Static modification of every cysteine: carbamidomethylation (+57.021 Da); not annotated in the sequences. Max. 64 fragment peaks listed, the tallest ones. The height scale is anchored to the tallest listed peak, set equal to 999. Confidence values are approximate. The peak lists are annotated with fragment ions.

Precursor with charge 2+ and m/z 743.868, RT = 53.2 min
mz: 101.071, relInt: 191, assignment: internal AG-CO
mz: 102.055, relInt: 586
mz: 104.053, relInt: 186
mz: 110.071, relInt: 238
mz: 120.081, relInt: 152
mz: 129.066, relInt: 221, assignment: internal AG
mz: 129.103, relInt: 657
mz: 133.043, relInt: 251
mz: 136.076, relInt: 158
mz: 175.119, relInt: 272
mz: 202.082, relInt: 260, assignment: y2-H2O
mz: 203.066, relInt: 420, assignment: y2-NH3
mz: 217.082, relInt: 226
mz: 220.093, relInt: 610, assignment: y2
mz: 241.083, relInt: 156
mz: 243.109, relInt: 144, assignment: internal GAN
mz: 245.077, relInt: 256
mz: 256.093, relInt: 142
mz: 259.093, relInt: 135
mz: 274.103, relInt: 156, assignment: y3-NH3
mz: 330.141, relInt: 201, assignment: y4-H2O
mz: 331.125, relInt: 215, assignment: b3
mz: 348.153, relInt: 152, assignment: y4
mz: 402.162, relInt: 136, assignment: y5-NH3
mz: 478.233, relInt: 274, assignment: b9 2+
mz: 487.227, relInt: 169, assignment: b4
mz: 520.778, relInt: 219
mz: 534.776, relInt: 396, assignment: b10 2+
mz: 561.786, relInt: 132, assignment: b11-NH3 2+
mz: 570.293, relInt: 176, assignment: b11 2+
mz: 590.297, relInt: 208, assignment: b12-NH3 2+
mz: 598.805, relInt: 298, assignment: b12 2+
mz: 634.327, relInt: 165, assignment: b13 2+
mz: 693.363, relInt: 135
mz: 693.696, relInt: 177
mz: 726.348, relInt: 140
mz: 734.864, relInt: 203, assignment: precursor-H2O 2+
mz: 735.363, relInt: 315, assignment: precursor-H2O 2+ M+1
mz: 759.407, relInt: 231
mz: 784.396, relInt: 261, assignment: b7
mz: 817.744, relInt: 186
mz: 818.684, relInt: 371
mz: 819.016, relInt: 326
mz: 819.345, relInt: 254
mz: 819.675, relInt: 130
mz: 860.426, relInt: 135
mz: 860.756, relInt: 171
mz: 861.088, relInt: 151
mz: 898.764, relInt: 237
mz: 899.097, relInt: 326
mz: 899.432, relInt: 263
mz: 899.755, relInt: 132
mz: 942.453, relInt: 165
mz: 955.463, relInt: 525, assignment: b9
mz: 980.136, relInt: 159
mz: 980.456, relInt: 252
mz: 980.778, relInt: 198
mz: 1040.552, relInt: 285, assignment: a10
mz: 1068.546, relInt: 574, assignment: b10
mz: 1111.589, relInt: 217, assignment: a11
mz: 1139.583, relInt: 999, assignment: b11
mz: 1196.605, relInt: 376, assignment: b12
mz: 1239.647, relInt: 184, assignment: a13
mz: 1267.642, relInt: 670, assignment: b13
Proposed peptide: TNDRPSIGNLAGANS (99%)
Share of listed intensity explained: 54%; Bonds covered: 8 of 14; Cleavage: one end was not made by the enzyme; Residues the ladder does not order: T1-D3, P5-I7, G8-N9, N14-S15

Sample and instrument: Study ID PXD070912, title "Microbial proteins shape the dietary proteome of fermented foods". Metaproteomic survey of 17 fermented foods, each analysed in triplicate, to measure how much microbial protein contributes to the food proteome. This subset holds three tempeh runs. Recorded for this sample: material: tempeh; extract: SDS lysate, S-Trap tryptic peptides. Proteins were subjected to digestion with trypsin. Spectra from Orbitrap Exploris 480, fragmentation method HCD.